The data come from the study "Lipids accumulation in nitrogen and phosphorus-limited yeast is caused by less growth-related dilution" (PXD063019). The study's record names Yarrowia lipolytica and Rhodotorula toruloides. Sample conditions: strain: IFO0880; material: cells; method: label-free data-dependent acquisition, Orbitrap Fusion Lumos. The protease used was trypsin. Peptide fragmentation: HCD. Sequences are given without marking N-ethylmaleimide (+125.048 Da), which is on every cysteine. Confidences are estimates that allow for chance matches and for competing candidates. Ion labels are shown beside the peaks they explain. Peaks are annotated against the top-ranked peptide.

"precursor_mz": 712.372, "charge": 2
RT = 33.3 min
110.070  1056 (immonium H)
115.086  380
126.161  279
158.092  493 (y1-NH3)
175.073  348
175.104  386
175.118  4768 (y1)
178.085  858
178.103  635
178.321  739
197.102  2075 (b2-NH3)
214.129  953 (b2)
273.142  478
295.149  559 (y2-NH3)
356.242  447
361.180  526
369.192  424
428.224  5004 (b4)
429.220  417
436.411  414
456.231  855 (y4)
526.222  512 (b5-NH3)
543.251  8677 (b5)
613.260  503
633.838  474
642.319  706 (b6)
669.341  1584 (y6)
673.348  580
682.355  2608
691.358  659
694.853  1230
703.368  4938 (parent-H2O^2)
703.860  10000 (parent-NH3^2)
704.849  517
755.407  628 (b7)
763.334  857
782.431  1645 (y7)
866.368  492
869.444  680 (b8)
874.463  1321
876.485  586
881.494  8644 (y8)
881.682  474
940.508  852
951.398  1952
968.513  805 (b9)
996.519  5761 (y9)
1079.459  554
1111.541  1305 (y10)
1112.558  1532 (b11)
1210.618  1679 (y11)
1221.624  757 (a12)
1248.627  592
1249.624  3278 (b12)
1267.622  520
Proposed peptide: GRVDDVINVSGHR
Posterior probability: 0.99
Modified residues: none
Elemental formula: C58H98N22O20
Precursor neutral mass: 1422.729 Da